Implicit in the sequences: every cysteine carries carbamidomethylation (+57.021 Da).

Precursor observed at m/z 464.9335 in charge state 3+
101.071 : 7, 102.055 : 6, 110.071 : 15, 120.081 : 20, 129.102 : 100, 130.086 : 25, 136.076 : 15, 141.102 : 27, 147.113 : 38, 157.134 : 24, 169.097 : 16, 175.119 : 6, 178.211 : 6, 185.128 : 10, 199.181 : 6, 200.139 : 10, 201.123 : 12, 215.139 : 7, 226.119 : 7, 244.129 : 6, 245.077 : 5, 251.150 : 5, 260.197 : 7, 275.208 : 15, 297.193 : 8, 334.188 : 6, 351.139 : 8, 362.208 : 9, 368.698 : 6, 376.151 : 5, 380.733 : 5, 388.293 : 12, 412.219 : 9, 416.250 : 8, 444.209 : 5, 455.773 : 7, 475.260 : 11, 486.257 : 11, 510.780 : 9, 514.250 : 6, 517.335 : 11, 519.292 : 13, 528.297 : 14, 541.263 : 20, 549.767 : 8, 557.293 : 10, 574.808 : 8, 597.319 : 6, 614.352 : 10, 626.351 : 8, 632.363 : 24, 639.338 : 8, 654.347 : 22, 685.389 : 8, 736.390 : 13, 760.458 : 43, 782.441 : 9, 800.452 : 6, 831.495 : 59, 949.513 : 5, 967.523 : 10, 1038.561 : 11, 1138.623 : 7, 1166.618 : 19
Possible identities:
#1 EILNYLKEN[+0.9840]KK (confidence 90%)
PTMs: deamidation on N9 | Monoisotopic mass: 1391.7660 Da | Bonds covered: 3 of 10 | Observed mass: 1391.779 Da
Peak assignments:
m/z 129.102: y1-H2O
m/z 760.458: y6
m/z 147.113: y1
m/z 130.086: y1-NH3
m/z 136.076: immonium Y
m/z 275.208: y2
m/z 519.292: int(NYLK)
m/z 486.257: int(LKEN[+0.9840])
m/z 215.139: a2
m/z 102.055: a1
m/z 380.733: y6^2

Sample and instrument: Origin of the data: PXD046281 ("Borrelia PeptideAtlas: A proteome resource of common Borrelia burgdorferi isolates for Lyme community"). The sample comes from Borreliella burgdorferi. Sample details: run type: fraction series; strain: B31-5A4; extract: total proteome, high pH reversed-phase fractionation; fraction: fraction 6.